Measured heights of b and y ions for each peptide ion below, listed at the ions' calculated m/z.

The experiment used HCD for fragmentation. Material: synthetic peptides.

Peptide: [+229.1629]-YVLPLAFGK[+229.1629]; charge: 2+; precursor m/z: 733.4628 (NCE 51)
x: 393.234; int: 100.0; ion: b1+ | x: 492.302; int: 31.0; ion: b2+ | x: 433.297; int: 11.0; ion: y2+ | x: 605.386; int: 9.0; ion: b3+ | x: 376.276; int: 7.0; ion: y1+ |
x: 580.366; int: 6.0; ion: y3+ | x: 651.403; int: 4.0; ion: y4+ | x: 764.487; int: 1.0; ion: y5+ | x: 861.540; int: 1.0; ion: y6+

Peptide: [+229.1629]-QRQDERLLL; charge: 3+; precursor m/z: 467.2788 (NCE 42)
x: 379.211; int: 100.0; ion: b4++ | x: 443.733; int: 46.2; ion: b5++ | x: 643.414; int: 37.5; ion: y5+ | x: 358.229; int: 31.2; ion: b1+ | x: 132.102; int: 28.8; ion: y1+ |
x: 257.669; int: 26.2; ion: b2++ | x: 245.186; int: 15.0; ion: y2+ | x: 758.441; int: 11.2; ion: y6+ | x: 321.698; int: 6.2; ion: b3++ | x: 757.415; int: 6.2; ion: b4+ |
x: 521.783; int: 5.0; ion: b6++ | x: 578.325; int: 2.5; ion: b7++

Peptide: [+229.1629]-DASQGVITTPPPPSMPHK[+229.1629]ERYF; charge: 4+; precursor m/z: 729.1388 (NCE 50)
x: 688.346; int: 100.0; ion: b5+ | x: 345.197; int: 43.0; ion: b1+ | x: 503.266; int: 34.0; ion: b3+ | x: 631.325; int: 34.0; ion: b4+ | x: 416.234; int: 26.0; ion: b2+ |
x: 787.415; int: 24.0; ion: b6+ | x: 603.335; int: 23.0; ion: y7++ | x: 485.251; int: 20.0; ion: y3+ | x: 760.898; int: 8.0; ion: y10++ | x: 1205.663; int: 6.0; ion: y7+ |
x: 809.424; int: 5.0; ion: y11++ | x: 166.086; int: 4.0; ion: y1+ | x: 243.129; int: 4.0; ion: y3++ | x: 712.371; int: 3.0; ion: y9++ | x: 668.855; int: 2.0; ion: y8++ |
x: 810.435; int: 2.0; ion: b19+++ | x: 900.499; int: 2.0; ion: b7+ | x: 1423.735; int: 2.0; ion: y9+ | x: 1520.788; int: 2.0; ion: y10+ | x: 1617.841; int: 2.0; ion: y11+ |
x: 554.809; int: 1.0; ion: y6++ | x: 971.551; int: 1.0; ion: y5+ | x: 1108.610; int: 1.0; ion: y6+

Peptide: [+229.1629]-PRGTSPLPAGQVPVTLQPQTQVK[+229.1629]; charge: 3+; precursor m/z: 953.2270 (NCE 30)
x: 929.562; int: 100.0; ion: y6+ | x: 695.904; int: 81.0; ion: b12++ | x: 646.370; int: 57.0; ion: b11++ | x: 965.060; int: 49.0; ion: b17++ | x: 1390.800; int: 30.0; ion: b12+ |
x: 1467.873; int: 29.0; ion: y11+ | x: 465.285; int: 22.0; ion: y6++ | x: 1057.620; int: 20.0; ion: y7+ | x: 844.488; int: 18.0; ion: b15++ | x: 938.562; int: 18.0; ion: b7+ |
x: 376.276; int: 17.0; ion: y1+ | x: 734.440; int: 17.0; ion: y11++ | x: 793.964; int: 17.0; ion: b14++ | x: 901.030; int: 14.0; ion: b16++ | x: 704.450; int: 10.0; ion: y4+ |
x: 1170.704; int: 9.0; ion: y8+ | x: 1271.752; int: 8.0; ion: y9+ | x: 603.403; int: 7.0; ion: y3+ | x: 1291.732; int: 7.0; ion: b11+ | x: 475.344; int: 6.0; ion: y2+ |
x: 582.340; int: 5.0; ion: b10++ | x: 1106.652; int: 5.0; ion: b9+ | x: 469.785; int: 4.0; ion: b7++ | x: 744.430; int: 4.0; ion: b13++ | x: 848.004; int: 4.0; ion: y13++ |
x: 960.559; int: 4.0; ion: y16++ | x: 553.830; int: 3.0; ion: b9++ | x: 1163.673; int: 3.0; ion: b10+

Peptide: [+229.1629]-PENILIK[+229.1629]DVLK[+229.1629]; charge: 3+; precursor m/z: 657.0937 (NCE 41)
x: 376.276; int: 100.0; ion: y1+ | x: 691.426; int: 100.0; ion: b8++ | x: 588.428; int: 65.0; ion: y3+ | x: 570.308; int: 56.0; ion: b3+ | x: 683.393; int: 51.0; ion: b4+ |
x: 796.477; int: 51.0; ion: b5+ | x: 703.455; int: 43.0; ion: y4+ | x: 489.360; int: 42.0; ion: y2+ | x: 456.266; int: 35.0; ion: b2+ | x: 797.503; int: 34.0; ion: b10++ |
x: 909.561; int: 33.0; ion: b6+ | x: 1060.713; int: 25.0; ion: y5+ | x: 740.961; int: 24.0; ion: b9++ | x: 643.944; int: 22.0; ion: y7++ | x: 530.860; int: 18.0; ion: y5++ |
x: 587.402; int: 18.0; ion: y6++ | x: 757.508; int: 17.0; ion: y9++ | x: 633.913; int: 16.0; ion: b7++ | x: 1173.797; int: 16.0; ion: y6+ | x: 1286.881; int: 14.0; ion: y7+ |
x: 700.486; int: 13.0; ion: y8++ | x: 822.029; int: 8.0; ion: y10++ | x: 1381.846; int: 3.0; ion: b8+

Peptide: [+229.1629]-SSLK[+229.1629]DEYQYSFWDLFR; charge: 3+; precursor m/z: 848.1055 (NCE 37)
x: 435.271; int: 100.0; ion: y3+ | x: 495.305; int: 95.0; ion: b5++ | x: 705.387; int: 75.0; ion: b8++ | x: 1054.522; int: 66.0; ion: b13++ | x: 175.119; int: 57.0; ion: y1+ |
x: 559.827; int: 55.0; ion: b6++ | x: 830.435; int: 35.0; ion: b10++ | x: 786.919; int: 32.0; ion: b9++ | x: 641.358; int: 31.0; ion: b7++ | x: 970.478; int: 29.0; ion: y7+ |
x: 1133.542; int: 26.0; ion: y8+ | x: 1553.706; int: 22.0; ion: y11+ | x: 1184.599; int: 21.0; ion: b15++ | x: 903.969; int: 18.0; ion: b11++ | x: 317.202; int: 17.0; ion: b1+ |
x: 1261.600; int: 13.0; ion: y9+ | x: 736.378; int: 12.0; ion: y5+ | x: 1424.663; int: 12.0; ion: y10+ | x: 883.446; int: 11.0; ion: y6+ | x: 322.187; int: 10.0; ion: y2+ |
x: 437.792; int: 10.0; ion: b4++ | x: 404.234; int: 9.0; ion: b2+ | x: 1113.557; int: 9.0; ion: y15++ | x: 1668.733; int: 9.0; ion: y12+ | x: 550.298; int: 8.0; ion: y4+ |
x: 989.603; int: 8.0; ion: b5+ | x: 517.318; int: 7.0; ion: b3+ | x: 1013.499; int: 4.0; ion: y13++ | x: 1070.041; int: 4.0; ion: y14++ | x: 1118.646; int: 4.0; ion: b6+

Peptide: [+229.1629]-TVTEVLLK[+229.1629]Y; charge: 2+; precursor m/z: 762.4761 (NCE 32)
x: 671.939; int: 100.0; ion: b8++ | x: 759.445; int: 56.0; ion: b5+ | x: 872.529; int: 51.0; ion: b6+ | x: 1094.666; int: 44.0; ion: y7+ | x: 765.507; int: 40.0; ion: y4+ |
x: 660.377; int: 39.0; ion: b4+ | x: 985.613; int: 37.0; ion: b7+ | x: 539.339; int: 33.0; ion: y2+ | x: 652.423; int: 29.0; ion: y3+ | x: 331.218; int: 27.0; ion: b1+ |
x: 430.286; int: 27.0; ion: b2+ | x: 1193.734; int: 26.0; ion: y8+ | x: 864.576; int: 24.0; ion: y5+ | x: 993.618; int: 16.0; ion: y6+ | x: 531.334; int: 15.0; ion: b3+

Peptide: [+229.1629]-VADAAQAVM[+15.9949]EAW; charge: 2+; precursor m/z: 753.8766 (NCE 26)
x: 955.541; int: 100.0; ion: b8+ | x: 856.473; int: 62.0; ion: b7+ | x: 785.435; int: 43.0; ion: b6+ | x: 205.097; int: 25.0; ion: y1+ | x: 657.377; int: 23.0; ion: b5+ |
x: 276.134; int: 16.0; ion: y2+ | x: 1102.576; int: 12.0; ion: b9+ | x: 552.212; int: 11.0; ion: y4+ | x: 586.340; int: 7.0; ion: b4+ | x: 1231.619; int: 7.0; ion: b10+ |
x: 515.303; int: 6.0; ion: b3+ | x: 405.177; int: 5.0; ion: y3+ | x: 329.239; int: 4.0; ion: b1+ | x: 400.276; int: 3.0; ion: b2+ | x: 1302.656; int: 2.0; ion: b11+